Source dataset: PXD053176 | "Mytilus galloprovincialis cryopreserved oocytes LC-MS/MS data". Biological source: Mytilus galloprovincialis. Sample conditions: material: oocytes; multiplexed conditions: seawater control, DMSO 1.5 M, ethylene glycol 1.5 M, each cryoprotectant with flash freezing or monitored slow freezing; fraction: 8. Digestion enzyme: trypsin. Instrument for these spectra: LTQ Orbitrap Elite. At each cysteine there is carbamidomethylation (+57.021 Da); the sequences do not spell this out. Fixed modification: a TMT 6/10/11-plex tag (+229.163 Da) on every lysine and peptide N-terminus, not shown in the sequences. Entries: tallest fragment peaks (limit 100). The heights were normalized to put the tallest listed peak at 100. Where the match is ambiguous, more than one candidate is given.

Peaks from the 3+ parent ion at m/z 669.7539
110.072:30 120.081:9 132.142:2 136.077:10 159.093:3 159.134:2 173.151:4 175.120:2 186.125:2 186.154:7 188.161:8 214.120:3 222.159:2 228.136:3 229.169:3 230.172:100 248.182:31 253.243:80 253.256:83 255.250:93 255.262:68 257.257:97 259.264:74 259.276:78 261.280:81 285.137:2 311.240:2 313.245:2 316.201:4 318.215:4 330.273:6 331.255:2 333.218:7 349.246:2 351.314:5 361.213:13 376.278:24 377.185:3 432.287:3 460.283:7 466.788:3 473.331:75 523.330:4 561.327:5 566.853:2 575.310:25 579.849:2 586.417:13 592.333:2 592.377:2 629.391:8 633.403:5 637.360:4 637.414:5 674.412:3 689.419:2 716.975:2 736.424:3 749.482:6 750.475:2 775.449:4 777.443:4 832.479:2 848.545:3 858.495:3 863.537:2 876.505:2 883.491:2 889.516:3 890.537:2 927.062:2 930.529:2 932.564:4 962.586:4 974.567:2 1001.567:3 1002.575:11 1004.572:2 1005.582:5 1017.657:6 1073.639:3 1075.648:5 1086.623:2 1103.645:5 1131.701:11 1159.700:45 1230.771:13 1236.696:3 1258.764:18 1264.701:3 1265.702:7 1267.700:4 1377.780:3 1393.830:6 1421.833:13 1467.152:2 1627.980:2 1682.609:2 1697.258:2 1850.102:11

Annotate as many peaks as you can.
376.278 (y1+ +K), 473.331 (y2+ +P), 586.417 (y3+ +L), 749.482 (y4+ +Y), 848.545 (y5+ +V), 962.586 (y6+ +N), 716.975 (y8++ +KL), 361.213 (b1+ +M), 460.283 (b2+ +V), 575.310 (b3+ +D), 932.564 (b4+ +K), 466.788 (b4++), 523.330 (b5++ +L), 1159.700 (b6+ +N), 1258.764 (b7+ +V), 1421.833 (b8+ +Y), 333.218 (a1+), 432.287 (a2+), 1131.701 (a6+), 1230.771 (a7+), 1393.830 (a8+), 377.185 (NVY internal), 136.077 (Imm-Y), 230.172 (whole tag)

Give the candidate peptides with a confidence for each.
MVDKLNVYLPK (secure)
Probable co-eluting peptide: SPFITTIHFVCTK (3+, m/z 670.39): 561.327 (b3+), 637.360 (y3+), 674.412 (b4+), 736.424 (y4+), 876.505 (b6+), 883.491 (y5+)